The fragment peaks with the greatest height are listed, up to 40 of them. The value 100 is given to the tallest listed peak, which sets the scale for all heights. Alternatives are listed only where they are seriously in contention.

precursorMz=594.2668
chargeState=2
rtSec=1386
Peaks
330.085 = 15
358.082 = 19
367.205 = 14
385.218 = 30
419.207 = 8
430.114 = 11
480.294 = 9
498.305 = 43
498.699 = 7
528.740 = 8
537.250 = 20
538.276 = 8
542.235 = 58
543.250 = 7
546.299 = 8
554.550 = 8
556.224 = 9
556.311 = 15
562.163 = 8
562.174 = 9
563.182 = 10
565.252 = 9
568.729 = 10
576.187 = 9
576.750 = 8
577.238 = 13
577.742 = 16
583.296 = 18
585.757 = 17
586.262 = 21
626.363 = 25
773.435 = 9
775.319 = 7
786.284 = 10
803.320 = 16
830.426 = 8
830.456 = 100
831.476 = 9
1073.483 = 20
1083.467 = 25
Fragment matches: 385.218 [y3 +HTK]; 498.305 [y4 +I]; 626.363 [y5 +Q]; 773.435 [y6 +F]; 830.456 [y7 +G]; 1073.483 [y8 +Y[Phospho]]; 537.250 [y8++]; 358.082 [b2 +NY[Phospho]]; 562.174 [b4 +GF]; 803.320 [b6 +QI]; 367.205 [y3-H2O]; 480.294 [y4-H2O]; 528.740 [y8-NH3++]; 786.284 [b6-NH3]; 330.085 [a2]; 775.319 [a6]; 585.757 [precursor-NH3++]; 576.187 [internal Y[Phospho]GFQ]; 586.262 [precursor-NH3++ M+1]
Interpretation: NY[Phospho]GFQIHTK (high, 99%)
PTMs: phosphorylation on Y2
Monoisotopic mass: 1186.5172 Da
Mass error: +1.5 ppm
Cleavages seen: 6 of 8
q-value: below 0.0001
Order taken from the database: H7-K9

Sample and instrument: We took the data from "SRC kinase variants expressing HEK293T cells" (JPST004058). Species of origin: Homo sapiens. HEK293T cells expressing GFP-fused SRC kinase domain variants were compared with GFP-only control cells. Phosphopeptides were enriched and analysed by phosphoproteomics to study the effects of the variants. Sample conditions: strain: HEK293T; material: cell lysate; extract: TiO2 phosphopeptide enrichment. Proteins were cut into peptides with trypsin.